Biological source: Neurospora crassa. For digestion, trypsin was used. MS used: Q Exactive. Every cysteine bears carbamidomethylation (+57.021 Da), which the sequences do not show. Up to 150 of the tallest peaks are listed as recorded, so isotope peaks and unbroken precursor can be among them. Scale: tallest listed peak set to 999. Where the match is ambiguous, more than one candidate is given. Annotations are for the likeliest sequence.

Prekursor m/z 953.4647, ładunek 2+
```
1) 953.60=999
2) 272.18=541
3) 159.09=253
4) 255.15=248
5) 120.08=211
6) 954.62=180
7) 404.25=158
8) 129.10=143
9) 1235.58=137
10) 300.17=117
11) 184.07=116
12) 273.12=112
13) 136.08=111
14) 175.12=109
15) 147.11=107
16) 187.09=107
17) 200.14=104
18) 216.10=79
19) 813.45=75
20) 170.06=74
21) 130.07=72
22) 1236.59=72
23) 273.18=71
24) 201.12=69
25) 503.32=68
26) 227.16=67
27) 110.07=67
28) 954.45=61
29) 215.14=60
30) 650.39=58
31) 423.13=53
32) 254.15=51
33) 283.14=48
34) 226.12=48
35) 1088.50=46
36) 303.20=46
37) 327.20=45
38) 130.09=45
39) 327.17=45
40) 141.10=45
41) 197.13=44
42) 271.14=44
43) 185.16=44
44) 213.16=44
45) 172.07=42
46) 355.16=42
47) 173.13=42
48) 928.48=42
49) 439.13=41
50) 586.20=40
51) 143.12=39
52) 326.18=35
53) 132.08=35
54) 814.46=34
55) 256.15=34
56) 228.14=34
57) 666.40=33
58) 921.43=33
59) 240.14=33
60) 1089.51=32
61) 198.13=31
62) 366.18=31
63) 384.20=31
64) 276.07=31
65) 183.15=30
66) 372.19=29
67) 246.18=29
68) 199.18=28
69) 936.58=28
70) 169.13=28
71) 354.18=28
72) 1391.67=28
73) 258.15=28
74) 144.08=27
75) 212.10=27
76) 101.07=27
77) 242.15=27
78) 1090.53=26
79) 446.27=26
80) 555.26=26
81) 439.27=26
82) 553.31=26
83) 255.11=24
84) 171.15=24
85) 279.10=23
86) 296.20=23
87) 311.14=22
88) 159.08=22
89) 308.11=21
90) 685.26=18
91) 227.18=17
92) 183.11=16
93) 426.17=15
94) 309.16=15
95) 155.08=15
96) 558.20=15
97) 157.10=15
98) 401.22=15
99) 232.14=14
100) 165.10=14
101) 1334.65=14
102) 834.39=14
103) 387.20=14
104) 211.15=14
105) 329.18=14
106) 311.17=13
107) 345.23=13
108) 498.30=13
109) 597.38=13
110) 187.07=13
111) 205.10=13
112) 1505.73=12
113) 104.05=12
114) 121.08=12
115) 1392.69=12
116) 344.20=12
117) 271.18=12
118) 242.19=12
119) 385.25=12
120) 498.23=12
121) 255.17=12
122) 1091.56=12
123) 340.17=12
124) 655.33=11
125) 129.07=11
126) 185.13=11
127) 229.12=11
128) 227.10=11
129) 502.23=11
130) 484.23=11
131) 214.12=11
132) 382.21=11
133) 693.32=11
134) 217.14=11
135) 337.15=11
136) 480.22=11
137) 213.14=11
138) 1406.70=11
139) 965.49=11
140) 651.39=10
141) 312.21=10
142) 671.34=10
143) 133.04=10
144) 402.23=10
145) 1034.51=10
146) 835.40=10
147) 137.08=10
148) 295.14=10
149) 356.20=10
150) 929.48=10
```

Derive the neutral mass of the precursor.
1904.915 Da; that is (m/z − 1.00728) times 2.

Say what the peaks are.
y1 +K at 147.11, y2 +V at 246.18, y3 +G at 303.20, y4 +T at 404.25, y5 +V at 503.32, y6 +F at 650.39, y7 +Y at 813.45, y8 +D at 928.48, y9 +C at 1088.50, y10 +F at 1235.58, y11 +V at 1334.65, y12 +G at 1391.67, y13 +N at 1505.73, b2 +WI at 300.17, b3 +T at 401.22, b6 +NGV at 671.34, y1-H2O at 129.10, y1-NH3 at 130.09, b4-NH3 at 498.23, b5-NH3 at 555.26, a2 at 272.18, internal-VTG-H2O at 240.14, internal-TNG-H2O at 255.11, internal-VTG at 258.15, internal-NGV at 271.14, internal-TNG at 273.12, internal-ITN-H2O at 311.17, internal-ITN at 329.18, internal-TNGV at 372.19, internal-FCD at 423.13, internal-DYF at 426.17, internal-CDY at 439.13, internal-FCDY at 586.20, imm(F) at 120.08, imm(C(cam)) at 133.04, imm(Y) at 136.08, imm(W) at 159.09, imm(F) iso1 at 121.08, imm(Y) iso1 at 137.08, a2 iso1 at 273.18, y6 iso1 at 651.39, y7 iso1 at 814.46, y8 iso1 at 929.48, y9 iso1 at 1089.51, y10 iso1 at 1236.59

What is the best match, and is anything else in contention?
- WITNGVFCDYFVTGVK [0.99]

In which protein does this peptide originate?
Acyl-CoA dehydrogenase (acd-2, Q1K6J3), residues 287 to 302.

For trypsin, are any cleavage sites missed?
No.